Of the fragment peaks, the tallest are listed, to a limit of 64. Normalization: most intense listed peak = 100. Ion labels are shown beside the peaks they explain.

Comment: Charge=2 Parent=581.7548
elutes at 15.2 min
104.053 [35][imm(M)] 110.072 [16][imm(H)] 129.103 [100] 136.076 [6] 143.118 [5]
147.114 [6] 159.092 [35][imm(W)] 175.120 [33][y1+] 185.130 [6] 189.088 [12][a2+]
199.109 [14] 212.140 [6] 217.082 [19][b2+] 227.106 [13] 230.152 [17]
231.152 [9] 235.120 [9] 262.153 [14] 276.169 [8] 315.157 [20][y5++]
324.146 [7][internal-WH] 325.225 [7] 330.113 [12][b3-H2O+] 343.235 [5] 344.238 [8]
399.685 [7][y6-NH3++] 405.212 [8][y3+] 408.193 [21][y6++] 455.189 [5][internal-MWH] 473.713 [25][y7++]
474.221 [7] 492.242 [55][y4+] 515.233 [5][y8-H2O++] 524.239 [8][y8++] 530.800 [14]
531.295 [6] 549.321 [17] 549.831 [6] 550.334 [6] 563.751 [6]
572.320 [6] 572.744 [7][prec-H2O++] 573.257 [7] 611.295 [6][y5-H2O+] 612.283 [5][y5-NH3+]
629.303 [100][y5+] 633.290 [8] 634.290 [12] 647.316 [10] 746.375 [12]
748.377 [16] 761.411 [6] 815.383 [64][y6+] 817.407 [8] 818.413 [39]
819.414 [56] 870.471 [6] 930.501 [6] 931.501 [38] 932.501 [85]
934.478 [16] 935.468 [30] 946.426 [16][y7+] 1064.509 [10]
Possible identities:
- DTMWHSTER | 99%
Calculated mass: 1161.4873 Da
Error: +6.7 ppm
Matched intensity: 44%
Protein: MBL fold metallo-hydrolase (C3Y92_04040, A0A4P6HJ40)
Neutral mass: 1161.495 Da

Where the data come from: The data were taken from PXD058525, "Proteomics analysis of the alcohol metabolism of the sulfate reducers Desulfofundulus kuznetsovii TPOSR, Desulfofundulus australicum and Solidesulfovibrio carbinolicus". Recorded for this sample: material: cells; genotype: wild type; treatment: electron donor: methanol; dose: 20 mM; medium: sulfate basal medium with cobalt and vitamin B12; time: mid-exponential phase. Digestion: trypsin. The instrument in this experiment was Orbitrap Exploris 480; ions were fragmented by HCD.